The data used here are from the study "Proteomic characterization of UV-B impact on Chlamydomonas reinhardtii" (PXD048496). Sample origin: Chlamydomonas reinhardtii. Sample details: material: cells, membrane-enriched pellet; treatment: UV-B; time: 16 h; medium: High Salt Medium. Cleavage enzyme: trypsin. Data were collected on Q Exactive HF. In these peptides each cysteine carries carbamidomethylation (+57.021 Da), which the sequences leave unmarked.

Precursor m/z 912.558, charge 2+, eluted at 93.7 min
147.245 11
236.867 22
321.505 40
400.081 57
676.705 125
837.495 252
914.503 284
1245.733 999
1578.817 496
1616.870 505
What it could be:
#1 LPVVGLPTPIPIPNLQR (60%)
Precursor neutral mass: 1823.101 Da
Labelled peaks: 837.495 (y7); 1245.733 (y11)